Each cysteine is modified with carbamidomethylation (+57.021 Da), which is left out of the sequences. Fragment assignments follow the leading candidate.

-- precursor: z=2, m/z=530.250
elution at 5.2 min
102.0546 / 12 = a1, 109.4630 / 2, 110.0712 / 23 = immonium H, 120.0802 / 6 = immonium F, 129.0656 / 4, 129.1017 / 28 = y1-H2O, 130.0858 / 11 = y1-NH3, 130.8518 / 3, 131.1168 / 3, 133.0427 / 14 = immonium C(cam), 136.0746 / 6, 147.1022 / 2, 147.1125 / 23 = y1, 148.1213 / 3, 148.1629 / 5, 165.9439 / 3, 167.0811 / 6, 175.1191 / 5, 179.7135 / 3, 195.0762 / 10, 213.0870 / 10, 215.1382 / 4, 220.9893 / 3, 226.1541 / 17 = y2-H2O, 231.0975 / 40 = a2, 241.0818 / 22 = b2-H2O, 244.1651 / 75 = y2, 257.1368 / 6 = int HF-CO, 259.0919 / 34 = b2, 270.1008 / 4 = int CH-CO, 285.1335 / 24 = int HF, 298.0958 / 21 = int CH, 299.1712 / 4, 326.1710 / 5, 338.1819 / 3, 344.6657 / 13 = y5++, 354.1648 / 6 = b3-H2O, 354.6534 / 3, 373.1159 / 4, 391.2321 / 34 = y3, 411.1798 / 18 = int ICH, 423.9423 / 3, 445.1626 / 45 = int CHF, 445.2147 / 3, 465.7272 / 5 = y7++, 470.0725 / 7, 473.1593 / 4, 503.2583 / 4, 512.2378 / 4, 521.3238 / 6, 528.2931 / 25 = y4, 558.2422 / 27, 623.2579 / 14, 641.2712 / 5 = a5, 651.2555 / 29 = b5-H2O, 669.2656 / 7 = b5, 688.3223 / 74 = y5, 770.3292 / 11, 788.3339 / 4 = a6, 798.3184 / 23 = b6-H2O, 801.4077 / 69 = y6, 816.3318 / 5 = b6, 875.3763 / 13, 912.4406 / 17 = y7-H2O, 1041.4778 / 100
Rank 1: EEICHFPK
Confidence in the match: confident, 99%
Mods: only the fixed ones; Chemical formula: C47H70N12O14S; Calculated monoisotopic mass: 1058.4855 Da; Matched intensity: 72%; Bonds covered: 7 of 7; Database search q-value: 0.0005

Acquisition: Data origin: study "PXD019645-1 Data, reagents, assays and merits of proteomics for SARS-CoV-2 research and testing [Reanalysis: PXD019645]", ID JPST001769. The digest was prepared with trypsin. Measurements were performed with Orbitrap Fusion Lumos as the instrument.